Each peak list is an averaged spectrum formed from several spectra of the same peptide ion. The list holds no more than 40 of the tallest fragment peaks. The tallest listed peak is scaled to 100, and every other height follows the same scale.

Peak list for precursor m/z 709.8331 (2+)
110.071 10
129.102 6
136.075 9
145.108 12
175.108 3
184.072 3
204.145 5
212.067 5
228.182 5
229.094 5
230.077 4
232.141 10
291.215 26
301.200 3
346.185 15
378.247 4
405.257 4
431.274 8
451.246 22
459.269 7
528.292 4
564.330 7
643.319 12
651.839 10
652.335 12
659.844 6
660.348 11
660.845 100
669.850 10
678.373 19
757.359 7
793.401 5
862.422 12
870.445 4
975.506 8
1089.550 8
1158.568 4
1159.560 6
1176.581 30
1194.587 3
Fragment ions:
m/z 291.22: y1 +K(+144.10)
m/z 451.25: y2 +C(+57.02)
m/z 564.33: y3 +L
m/z 678.37: y4 +N
m/z 793.40: y5 +D
m/z 232.14: b1 +(+144.10)-S
m/z 346.19: b2 +N
m/z 459.27: b3 +I
m/z 862.42: y6-H3PO4
m/z 975.51: y7-H3PO4
m/z 1089.55: y8-H3PO4
m/z 528.29: b4-H3PO4
m/z 643.32: b5-H3PO4
m/z 757.36: b6-H3PO4
m/z 870.45: b7-H3PO4
m/z 204.15: a1
m/z 431.27: a3
m/z 660.85: parent-H3PO4++
m/z 230.08: internal-DN
m/z 145.11: tag ion
Call: (+144.10)-SNIS(+79.97)DNLC(+57.02)K(+144.10) (0.99)
Matched intensity: 67%; Order not fixed by the main ion series: none

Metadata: The biological material was derived from Plasmodium falciparum. Spectra were acquired by HCD fragmentation.